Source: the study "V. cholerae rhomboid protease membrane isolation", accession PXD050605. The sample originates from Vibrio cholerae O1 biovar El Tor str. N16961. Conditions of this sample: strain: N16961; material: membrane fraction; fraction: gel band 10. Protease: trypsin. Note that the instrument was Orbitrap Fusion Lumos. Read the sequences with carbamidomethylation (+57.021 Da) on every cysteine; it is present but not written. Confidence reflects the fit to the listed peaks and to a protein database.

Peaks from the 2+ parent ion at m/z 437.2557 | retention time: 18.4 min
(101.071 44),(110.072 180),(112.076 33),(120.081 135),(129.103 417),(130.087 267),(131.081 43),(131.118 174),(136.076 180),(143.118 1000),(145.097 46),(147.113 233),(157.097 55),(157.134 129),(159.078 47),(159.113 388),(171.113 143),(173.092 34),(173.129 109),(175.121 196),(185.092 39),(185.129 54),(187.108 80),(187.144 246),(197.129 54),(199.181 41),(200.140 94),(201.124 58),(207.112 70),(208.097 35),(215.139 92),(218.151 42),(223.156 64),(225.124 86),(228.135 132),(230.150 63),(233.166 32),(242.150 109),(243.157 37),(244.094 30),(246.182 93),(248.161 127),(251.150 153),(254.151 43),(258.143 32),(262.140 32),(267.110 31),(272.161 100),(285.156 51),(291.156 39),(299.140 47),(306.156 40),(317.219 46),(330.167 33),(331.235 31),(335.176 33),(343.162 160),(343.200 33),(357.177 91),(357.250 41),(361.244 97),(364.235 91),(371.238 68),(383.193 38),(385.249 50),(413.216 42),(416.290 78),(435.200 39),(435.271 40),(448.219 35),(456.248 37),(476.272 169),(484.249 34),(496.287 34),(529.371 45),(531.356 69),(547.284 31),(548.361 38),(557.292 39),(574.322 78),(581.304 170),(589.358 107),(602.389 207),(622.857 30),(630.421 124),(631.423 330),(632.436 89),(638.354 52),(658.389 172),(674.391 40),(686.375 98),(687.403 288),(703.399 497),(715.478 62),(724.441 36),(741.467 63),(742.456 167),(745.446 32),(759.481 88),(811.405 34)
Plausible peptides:
* GINIDLTK: almost certain
Modified residues: none
Calculated mass: 872.4967 Da
Intensity explained: 34%
Backbone bonds with an ion: 6 of 7
Species: Vibrio cholerae
Precursor neutral mass: 872.497 Da
Fragment ions: y1-H2O = 129.103, y1-NH3 = 130.087, a2 = 143.118, y1 = 147.113, b2 = 171.113, y2-H2O = 230.150, y2 = 248.161, b3 = 285.156, internal-DLT = 330.167, internal-NID = 343.162, y6-H2O^2+ = 343.200, y3 = 361.244, internal-INID = 456.248, y4 = 476.272, y5 = 589.358, y6-NH3 = 686.375, y6 = 703.399